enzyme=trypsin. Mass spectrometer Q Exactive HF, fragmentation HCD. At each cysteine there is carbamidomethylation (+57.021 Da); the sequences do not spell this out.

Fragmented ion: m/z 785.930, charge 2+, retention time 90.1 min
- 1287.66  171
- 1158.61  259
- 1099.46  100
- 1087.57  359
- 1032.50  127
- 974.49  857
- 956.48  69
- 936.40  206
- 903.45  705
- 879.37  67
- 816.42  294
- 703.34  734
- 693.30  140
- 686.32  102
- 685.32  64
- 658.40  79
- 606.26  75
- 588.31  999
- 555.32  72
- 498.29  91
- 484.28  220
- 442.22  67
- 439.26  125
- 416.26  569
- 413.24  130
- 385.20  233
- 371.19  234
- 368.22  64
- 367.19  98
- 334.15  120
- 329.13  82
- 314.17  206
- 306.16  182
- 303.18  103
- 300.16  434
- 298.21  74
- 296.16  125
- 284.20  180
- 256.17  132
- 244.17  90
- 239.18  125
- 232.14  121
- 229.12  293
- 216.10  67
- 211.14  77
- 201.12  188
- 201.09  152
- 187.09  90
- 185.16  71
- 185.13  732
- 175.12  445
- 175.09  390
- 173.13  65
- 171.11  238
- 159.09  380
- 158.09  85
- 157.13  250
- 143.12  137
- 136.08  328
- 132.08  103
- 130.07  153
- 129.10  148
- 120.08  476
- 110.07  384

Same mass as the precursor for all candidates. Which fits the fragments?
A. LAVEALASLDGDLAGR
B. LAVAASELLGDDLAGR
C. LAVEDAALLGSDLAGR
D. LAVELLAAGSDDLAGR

A

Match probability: 0.99
Annotated peaks:
ion	m/z
int(AV-CO)	143.12
a2	157.13
y1-NH3	158.09
int(AV)	171.11
int(SL-CO)	173.13
y1	175.12
b2	185.13
int(EA)	201.09
int(SL)	201.12
int(VE)	229.12
y2	232.14
int(ALA)	256.17
b3	284.20
int(EAL-H2O)	296.16
int(AVE)	300.16
y3	303.18
int(EAL)	314.17
int(AVEA)	371.19
b4	413.24
y4	416.26
b5	484.28
y6	588.31
y7-H2O	685.32
y7	703.34
y8	816.42
y9	903.45
y10-H2O	956.48
y10	974.49
y11	1087.57
y12	1158.61
y13	1287.66